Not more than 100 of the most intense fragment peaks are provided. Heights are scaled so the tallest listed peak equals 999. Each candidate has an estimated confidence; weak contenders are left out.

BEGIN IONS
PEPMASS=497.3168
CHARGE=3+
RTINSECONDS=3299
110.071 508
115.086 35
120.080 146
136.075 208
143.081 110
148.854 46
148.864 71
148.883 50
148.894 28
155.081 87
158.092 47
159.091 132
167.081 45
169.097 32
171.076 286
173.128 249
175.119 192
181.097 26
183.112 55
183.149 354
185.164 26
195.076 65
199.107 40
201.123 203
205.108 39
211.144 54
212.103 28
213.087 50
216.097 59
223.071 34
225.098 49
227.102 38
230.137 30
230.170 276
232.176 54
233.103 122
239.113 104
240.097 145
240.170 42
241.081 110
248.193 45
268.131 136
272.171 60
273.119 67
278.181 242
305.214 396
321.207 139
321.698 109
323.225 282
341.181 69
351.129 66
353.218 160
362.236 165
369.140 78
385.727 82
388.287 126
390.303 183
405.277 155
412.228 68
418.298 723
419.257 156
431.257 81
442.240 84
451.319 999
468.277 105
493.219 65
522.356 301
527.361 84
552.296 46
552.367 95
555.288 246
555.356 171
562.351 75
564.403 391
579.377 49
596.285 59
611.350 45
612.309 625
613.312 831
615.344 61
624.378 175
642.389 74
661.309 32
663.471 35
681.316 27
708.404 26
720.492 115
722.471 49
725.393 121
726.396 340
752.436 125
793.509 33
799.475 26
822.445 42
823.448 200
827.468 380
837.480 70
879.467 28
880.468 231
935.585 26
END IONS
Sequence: (tmtpro)-LHSQGVLK(tmtpro) (prob. 0.99)
Share of listed intensity explained: 34%
Bonds covered: 7 of 7
Protein's organism: Mus musculus
Order not shown by the fragments: none
Peak identities: [(451.32, "y1"), (418.30, "b1"), (110.07, "H immonium"), (305.21, "whole tag"), (564.40, "y2"), (827.47, "b5"), (278.18, "b2++"), (390.30, "a1"), (624.38, "b3-H2O"), (555.36, "b2"), (752.44, "b4-H2O"), (720.49, "y4"), (321.70, "b3++"), (527.36, "a2"), (385.73, "b4++"), (642.39, "b3"), (273.12, "internal SQG"), (663.47, "y3"), (799.48, "a5"), (935.59, "y6")]

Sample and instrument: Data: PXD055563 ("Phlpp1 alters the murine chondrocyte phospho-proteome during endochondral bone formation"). The specimen is from Mus musculus. Recorded for this sample: material: chondrocytes; extract: total protein (unenriched); fraction: 03. Enzyme used for proteolysis: trypsin. Which instrument? Orbitrap Fusion Lumos.